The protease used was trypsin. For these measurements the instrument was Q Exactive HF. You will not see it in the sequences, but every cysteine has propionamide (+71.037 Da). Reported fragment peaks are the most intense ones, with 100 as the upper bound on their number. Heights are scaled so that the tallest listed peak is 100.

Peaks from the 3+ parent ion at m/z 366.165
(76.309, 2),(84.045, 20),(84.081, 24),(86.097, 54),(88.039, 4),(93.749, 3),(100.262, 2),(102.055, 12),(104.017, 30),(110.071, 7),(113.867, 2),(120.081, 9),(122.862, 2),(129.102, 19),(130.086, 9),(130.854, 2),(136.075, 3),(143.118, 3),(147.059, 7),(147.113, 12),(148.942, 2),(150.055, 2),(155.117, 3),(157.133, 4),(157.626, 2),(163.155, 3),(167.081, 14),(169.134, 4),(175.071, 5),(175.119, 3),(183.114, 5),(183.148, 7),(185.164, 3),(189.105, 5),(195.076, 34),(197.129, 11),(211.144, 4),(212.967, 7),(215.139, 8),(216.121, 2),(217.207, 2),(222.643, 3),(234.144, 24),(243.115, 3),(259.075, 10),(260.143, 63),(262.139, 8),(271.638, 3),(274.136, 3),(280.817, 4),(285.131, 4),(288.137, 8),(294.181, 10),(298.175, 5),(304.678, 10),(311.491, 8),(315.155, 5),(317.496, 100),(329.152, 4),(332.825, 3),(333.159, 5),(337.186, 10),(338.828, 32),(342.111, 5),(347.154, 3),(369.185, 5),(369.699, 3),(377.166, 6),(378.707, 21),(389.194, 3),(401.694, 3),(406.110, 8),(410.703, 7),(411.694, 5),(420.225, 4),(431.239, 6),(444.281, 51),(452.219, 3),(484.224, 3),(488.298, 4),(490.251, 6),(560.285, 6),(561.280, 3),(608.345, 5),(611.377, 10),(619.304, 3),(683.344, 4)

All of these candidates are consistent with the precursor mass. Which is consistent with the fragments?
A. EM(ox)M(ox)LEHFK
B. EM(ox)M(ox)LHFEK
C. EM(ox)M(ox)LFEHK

A = EM(ox)M(ox)LEHFK.

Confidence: confident, 99%
Peak labels: 84.045 is E-H2O immonium | 84.081 is K-NH3 immonium | 86.097 is L/I immonium | 102.055 is a1 | 110.071 is H immonium | 120.081 is F immonium | 129.102 is y1-H2O | 130.086 is y1-NH3 | 147.113 is y1 | 216.121 is y3^2+ | 259.075 is b2-H2O | 271.638 is y4-H2O^2+ | 274.136 is y6^3+ | 294.181 is y2 | 337.186 is y5^2+ | 378.707 is y6-CH4SO^2+ | 401.694 is y6-H2O^2+ | 406.110 is b3-H2O | 410.703 is y6^2+ | 431.239 is y3 | 452.219 is y7-CH4SO^2+ | 484.224 is y7^2+ | 560.285 is y4